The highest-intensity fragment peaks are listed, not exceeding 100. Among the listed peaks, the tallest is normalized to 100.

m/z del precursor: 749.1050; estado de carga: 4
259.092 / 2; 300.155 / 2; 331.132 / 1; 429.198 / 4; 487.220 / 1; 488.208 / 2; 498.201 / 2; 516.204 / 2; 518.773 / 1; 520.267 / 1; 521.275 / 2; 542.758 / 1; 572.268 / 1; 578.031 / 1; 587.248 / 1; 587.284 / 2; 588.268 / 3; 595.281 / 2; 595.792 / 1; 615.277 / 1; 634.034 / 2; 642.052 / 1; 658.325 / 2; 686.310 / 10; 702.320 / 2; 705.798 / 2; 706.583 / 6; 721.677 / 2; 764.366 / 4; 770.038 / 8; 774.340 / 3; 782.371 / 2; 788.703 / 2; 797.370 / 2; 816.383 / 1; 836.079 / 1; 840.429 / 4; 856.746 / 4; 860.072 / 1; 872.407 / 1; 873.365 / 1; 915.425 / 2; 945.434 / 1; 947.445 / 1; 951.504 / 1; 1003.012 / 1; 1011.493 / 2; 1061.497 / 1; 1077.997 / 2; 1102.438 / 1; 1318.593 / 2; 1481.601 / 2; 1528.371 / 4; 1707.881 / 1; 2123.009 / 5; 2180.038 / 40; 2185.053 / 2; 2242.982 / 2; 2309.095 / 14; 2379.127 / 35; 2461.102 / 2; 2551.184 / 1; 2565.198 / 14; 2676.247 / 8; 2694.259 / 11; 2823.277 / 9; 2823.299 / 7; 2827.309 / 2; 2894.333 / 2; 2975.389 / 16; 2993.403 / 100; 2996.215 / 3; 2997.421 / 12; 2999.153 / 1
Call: VAEEWAQGTFK[hydroxyisobutyryl]LHPNDEDIHTANER (85%)
Molecular formula: C130H193N37O45 | Monoisotopic mass: 2992.3951 Da | Mass error: -1.4 ppm | Source protein: Argininosuccinate lyase (Asl, Q91YI0) | Location: 70-94 | Observed mass: 2992.391 Da
Peak assignments: precursor (2993.403), y18 (2180.038), y20 (2379.127), y21 (2565.198), y22 (2694.259), b6 (686.310), y22-H2O (2676.247), y19(3+) (770.038), y23 (2823.299), y23(4+) (706.583), y17 (2123.009), b4 (429.198), y7 (840.429), y13(2+) (774.340), y24 (2894.333), b11-H2O(2+) (658.325), y16(2+) (1011.493), b3 (300.155), internal-EE (259.092), a5 (587.284), y9(2+) (542.758), b5 (615.277)

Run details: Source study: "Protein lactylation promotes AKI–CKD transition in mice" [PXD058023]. Derived from Mus musculus. Conditions of this sample: material: kidney. Protein digestion was performed with trypsin. Recorded on timsTOF Pro. These are deconvoluted peaks, so an ion of higher charge, the precursor included, can appear at its 1+ m/z.